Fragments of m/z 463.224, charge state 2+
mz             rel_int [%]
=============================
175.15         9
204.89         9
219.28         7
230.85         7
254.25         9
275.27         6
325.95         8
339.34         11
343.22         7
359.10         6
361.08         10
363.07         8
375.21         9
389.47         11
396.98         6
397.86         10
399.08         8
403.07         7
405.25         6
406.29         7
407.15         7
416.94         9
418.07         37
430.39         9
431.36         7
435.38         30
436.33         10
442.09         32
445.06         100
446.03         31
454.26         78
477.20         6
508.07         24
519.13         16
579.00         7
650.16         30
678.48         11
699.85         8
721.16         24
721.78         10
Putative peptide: GFAMTGWR
Est. probability: 99%
Also possible: nothing close
Chemical formula: C42H60N12O10S
Intensity explained: 35%
Source protein: Aminotransferase (C8U37_103100, A0A2T5IPG3)
Precursor neutral mass: 924.433 Da
Residues whose order the peaks leave open: G1-F2, W7-R8
Explained peaks: b2 204.89; y2 361.08; y3 418.07; precursor-H2O²⁺ 454.26; b5 508.07; y4 519.13; y5 650.16; y6 721.16

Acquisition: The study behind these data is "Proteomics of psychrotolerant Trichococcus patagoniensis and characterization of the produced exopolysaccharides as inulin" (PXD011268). The specimen is from Trichococcus patagoniensis. Experimental condition: strain: DSM 18806T; material: cells; treatment: growth at 30 °C; extract: French press lysate, in-gel tryptic digest; fraction: gel slice b. Proteins were cut into peptides with trypsin. Spectra were acquired by CID fragmentation; the instrument was LTQ Orbitrap. The fragment scans are low resolution (about ±0.5 m/z).